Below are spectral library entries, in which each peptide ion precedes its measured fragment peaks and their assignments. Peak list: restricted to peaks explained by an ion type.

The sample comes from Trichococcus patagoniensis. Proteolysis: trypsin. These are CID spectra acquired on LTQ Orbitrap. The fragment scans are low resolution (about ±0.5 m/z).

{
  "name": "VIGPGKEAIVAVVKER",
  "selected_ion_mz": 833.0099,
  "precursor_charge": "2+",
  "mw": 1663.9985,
  "peakList": [[1491.72, 42, "b15 iso1"], [1490.70, 55, "b15"], [1453.77, 54, "y14 iso1"], [1452.75, 61, "y14"], [1241.69, 68, "y11"], [1233.65, 47, "b13"], [1135.51, 42, "b12 iso1"], [1134.41, 89, "b12"], [1114.52, 181, "y10 iso1"], [1113.44, 359, "y10"], [1095.71, 27, "y10-H2O"], [1035.42, 53, "b11"], [985.60, 92, "y9 iso1"], [984.50, 266, "y9"], [965.70, 31, "b10 iso1"], [964.58, 82, "b10"], [914.49, 50, "y8 iso1"], [913.57, 138, "y8"], [866.42, 49, "b9 iso1"], [865.38, 92, "b9"], [823.80, 190, "p-H2O++"], [801.54, 65, "y7 iso1"], [800.43, 270, "y7"], [783.59, 261, "y15++ or y7-NH3"], [753.39, 40, "b8 iso1"], [752.42, 129, "b8"], [726.88, 999, "y14++"], [702.40, 35, "y6 iso1"], [701.47, 166, "y6"], [698.73, 524, "y13++"], [681.40, 99, "b7"], [653.34, 152, "a7"], [630.54, 67, "y5"], [621.58, 41, "y11++"], [552.24, 40, "b6"], [531.44, 103, "y4"], [432.30, 48, "y3"], [304.18, 32, "y2"]]
}
Estimated confidence: confident

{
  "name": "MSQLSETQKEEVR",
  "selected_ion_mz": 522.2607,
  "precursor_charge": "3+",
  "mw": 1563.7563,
  "peakList": [[717.42, 999, "y12++"], [708.60, 118, "y12-H2O++"], [674.07, 753, "y11++"], [665.08, 152, "y11-H2O++"], [609.86, 584, "y10++"], [553.26, 399, "y9++"], [509.58, 96, "y8++"], [449.70, 91, "y11+++"], [329.09, 30, "b3-H2O"], [274.23, 32, "y2"], [219.24, 50, "b2"]]
}
Estimated confidence: confident